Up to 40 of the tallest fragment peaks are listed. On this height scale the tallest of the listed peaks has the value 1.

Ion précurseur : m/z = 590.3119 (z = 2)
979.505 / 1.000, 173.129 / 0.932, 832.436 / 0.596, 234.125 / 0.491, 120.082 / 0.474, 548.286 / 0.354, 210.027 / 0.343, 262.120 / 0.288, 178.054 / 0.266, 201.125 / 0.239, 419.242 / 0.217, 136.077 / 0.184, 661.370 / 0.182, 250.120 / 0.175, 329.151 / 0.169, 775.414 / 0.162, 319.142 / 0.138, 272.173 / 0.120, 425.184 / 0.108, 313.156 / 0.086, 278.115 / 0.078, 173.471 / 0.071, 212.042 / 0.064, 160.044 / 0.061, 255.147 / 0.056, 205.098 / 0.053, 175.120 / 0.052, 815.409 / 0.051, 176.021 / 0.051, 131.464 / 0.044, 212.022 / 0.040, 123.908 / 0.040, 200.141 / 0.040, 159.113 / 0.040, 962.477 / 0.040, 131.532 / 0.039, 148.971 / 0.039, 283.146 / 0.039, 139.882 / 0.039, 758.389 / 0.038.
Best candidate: SIFGNIEFPR
Reliability: 0.99
Mods: none | Calculated monoisotopic mass: 1178.6084 Da | Precursor mass error: +0.7 ppm | Intensity explained: 63% | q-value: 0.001 | From protein: Phosphoenolpyruvate-protein phosphotransferase (ptsI, Q1PXY6) | Protein positions: 371-380 | Species: Kuenenia stuttgartiensis | Measured neutral mass: 1178.609 Da | Termini: one end was not made by the enzyme | Residues the ladder does not order: S1-I2
Identified fragments: 175.120 [y1], 272.173 [y2], 419.242 [y3], 548.286 [y4], 661.370 [y5], 775.414 [y6], 832.436 [y7], 979.505 [y8], 201.125 [b2], 255.147 [y2-17], 758.389 [y6-17], 815.409 [y7-17], 962.477 [y8-17], 173.129 [a2], 205.098 [int FG], 319.142 [int FGN], 120.082 [imm F]

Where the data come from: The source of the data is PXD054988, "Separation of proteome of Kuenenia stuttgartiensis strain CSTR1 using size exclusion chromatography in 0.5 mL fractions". Species: Candidatus Kuenenia stuttgartensis. Conditions of this sample: run type: fraction series; strain: CSTR1; material: cell extract; extract: size exclusion fraction F17 (0.5 mL); fraction: F17. The protease here was trypsin. Measured on Orbitrap Fusion (HCD).